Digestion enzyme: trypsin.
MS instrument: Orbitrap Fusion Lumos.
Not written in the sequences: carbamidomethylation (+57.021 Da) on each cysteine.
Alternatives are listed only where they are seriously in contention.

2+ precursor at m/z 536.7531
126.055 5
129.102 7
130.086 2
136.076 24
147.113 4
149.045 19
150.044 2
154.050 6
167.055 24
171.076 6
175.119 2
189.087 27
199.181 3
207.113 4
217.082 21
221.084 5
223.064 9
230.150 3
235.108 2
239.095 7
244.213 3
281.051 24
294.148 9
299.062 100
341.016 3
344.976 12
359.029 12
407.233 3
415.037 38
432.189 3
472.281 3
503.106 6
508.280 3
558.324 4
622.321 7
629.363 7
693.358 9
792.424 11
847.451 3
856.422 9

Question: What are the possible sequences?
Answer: SEYANTIM(ox)K
Conf.: near certain

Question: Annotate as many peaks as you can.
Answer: 189.087 = a2, 136.076 = Y immonium, 217.082 = b2, 792.424 = y7-64, 693.358 = y6, 856.422 = y7, 294.148 = y2, 629.363 = y6-64, 622.321 = y5, 129.102 = y1-18, 147.113 = y1, 558.324 = y5-64, 508.280 = y4, 230.150 = y2-64, 407.233 = y3, 130.086 = y1-17